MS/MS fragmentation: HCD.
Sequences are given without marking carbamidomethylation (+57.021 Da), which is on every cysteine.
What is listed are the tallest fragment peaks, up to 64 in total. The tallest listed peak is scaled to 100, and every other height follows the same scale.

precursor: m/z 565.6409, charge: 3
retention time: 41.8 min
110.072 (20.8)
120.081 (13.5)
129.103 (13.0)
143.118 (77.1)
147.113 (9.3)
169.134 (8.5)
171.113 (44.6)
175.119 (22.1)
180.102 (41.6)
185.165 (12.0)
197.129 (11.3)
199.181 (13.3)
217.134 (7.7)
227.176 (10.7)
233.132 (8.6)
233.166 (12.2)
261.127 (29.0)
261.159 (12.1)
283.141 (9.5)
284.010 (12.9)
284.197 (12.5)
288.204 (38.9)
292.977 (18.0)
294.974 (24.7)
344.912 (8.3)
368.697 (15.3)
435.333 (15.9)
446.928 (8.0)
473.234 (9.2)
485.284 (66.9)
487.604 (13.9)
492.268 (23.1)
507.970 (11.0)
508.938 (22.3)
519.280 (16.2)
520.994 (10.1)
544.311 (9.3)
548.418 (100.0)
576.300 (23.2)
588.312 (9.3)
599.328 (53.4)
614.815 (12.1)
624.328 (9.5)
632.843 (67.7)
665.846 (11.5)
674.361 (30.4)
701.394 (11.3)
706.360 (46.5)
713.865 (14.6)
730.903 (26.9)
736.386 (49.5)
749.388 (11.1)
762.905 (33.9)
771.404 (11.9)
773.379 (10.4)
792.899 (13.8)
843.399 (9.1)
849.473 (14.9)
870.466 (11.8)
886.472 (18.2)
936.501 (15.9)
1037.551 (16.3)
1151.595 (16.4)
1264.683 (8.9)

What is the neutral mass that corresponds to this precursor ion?
1693.901 Da, which is the difference m/z − 1.00728 multiplied by 3.

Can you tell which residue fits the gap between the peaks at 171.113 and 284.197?
The residue matching the gap of 113.084 is leucine or isoleucine (L/I), residue mass 113.084.

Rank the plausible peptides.
* AVIM(+15.99)LNTSLHNPNVR - 99%

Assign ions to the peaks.
- 110.072: immonium H
- 143.118: a2
- 171.113: b2
- 175.119: y1
- 233.132: int IM(+15.99)-CO
- 261.127: int IM(+15.99)
- 284.197: b3
- 368.697: y6^2
- 485.284: y4
- 508.938: y13^3
- 519.280: y9^2
- 544.311: p-CH4SO^3
- 576.300: y10^2
- 599.328: y5
- 624.328: y11-NH3^2
- 632.843: y11^2
- 674.361: y12-CH4SO^2
- 706.360: y12^2
- 730.903: y13-CH4SO^2
- 736.386: y6
- 762.905: y13^2
- 849.473: y7
- 936.501: y8
- 1037.551: y9
- 1151.595: y10
- 1264.683: y11